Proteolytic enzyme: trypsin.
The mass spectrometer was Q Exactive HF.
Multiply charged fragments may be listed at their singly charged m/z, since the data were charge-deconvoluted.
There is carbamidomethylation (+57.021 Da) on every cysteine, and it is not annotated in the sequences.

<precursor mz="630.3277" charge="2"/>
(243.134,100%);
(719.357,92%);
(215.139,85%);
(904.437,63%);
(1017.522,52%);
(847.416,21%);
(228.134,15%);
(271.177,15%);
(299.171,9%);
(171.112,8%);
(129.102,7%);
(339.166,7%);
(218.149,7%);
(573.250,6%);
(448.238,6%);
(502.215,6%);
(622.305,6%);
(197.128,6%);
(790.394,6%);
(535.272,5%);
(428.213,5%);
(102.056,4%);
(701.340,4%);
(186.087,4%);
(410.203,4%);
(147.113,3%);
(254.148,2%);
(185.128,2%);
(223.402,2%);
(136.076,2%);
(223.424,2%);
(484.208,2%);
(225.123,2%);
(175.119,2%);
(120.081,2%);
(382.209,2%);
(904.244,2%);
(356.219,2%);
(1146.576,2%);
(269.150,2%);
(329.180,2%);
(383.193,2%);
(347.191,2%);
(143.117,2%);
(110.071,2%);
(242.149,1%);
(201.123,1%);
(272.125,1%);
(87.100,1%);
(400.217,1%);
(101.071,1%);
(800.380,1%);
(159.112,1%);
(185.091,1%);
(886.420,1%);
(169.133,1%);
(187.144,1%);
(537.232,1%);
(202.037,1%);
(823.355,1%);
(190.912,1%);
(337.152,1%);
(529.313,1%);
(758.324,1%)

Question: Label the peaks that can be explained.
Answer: 102.056 (immonium E); 129.102 (y1-H2O); 143.117 (internal-LG-CO); 147.113 (y1); 171.112 (internal-LG); 185.091 (internal-PS); 186.087 (internal-GGA); 201.123 (y2-NH3); 215.139 (a2); 218.149 (y2); 225.123 (b2-H2O); 228.134 (internal-LGG); 243.134 (b2); 272.125 (internal-PSS); 299.171 (internal-LGGA); 329.180 (y3-H2O); 347.191 (y3); 356.219 (b3); 448.238 (y4); 502.215 (internal-PSSTE); 535.272 (y5); 573.250 (internal-PSSTEA); 622.305 (y6); 701.340 (y7-H2O); 719.357 (y7); 790.394 (y8); 847.416 (y9); 886.420 (y10-H2O); 904.437 (y10); 1017.522 (y11)

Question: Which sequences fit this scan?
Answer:
1. LELGGAPSSTEAK | 0.99

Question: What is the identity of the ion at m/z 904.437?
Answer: Identity of m/z 904.437: y10 - the last 10 residues (GGAPSSTEAK), charge 1+.

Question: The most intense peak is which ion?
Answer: m/z 243.134 is assigned as b2, that is, the first 2 residues (LE), charge 1+.

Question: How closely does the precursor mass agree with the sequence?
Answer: The error is +0.3 ppm, given a calculated m/z of 630.3275.